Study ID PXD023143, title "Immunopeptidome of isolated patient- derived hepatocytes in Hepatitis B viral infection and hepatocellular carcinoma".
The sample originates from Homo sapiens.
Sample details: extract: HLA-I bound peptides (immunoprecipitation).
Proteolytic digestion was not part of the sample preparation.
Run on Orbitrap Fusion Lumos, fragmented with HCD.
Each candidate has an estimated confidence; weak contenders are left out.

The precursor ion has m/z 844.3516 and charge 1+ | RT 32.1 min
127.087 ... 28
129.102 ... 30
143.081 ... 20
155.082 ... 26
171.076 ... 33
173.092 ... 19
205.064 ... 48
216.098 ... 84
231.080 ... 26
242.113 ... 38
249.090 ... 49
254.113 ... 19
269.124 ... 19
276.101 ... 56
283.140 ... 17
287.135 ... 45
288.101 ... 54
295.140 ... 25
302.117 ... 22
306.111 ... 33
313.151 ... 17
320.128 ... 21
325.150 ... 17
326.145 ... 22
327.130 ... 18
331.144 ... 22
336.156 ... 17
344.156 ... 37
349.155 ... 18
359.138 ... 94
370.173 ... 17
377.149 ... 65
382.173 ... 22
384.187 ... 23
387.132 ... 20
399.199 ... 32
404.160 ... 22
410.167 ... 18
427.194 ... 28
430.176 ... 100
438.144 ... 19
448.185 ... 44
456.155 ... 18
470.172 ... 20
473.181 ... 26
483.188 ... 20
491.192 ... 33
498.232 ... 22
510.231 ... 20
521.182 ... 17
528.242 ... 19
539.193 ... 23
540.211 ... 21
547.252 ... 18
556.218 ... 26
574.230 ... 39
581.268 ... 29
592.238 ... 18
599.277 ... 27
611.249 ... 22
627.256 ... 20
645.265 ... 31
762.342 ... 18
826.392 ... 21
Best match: SQAGM(ox)TAY
Certainty: near certain, 99%
Mods: oxidation on M5 | Elemental formula: C34H53N9O14S | Precursor mass error: +1.2 ppm | Explained intensity: 41% | Backbone bonds with an ion: 5 of 7 | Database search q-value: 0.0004 | Taxon: Homo sapiens
What each peak is:
m/z 216.098: b2
m/z 276.101: internal-AGM(ox)
m/z 287.135: b3
m/z 288.101: internal-GM(ox)T-H2O
m/z 302.117: internal-M(ox)TA-H2O
m/z 306.111: internal-GM(ox)T
m/z 320.128: internal-M(ox)TA
m/z 326.145: b4-H2O
m/z 327.130: b4-NH3
m/z 336.156: y3-H2O
m/z 344.156: b4
m/z 377.149: internal-AGM(ox)T
m/z 404.160: internal-QAGM(ox)
m/z 427.194: b5-CH4SO
m/z 473.181: b5-H2O
m/z 483.188: y4-H2O
m/z 491.192: b5
m/z 528.242: b6-CH4SO
m/z 540.211: y5-H2O
m/z 574.230: b6-H2O
m/z 592.238: b6
m/z 599.277: b7-CH4SO
m/z 611.249: y6-H2O
m/z 645.265: b7-H2O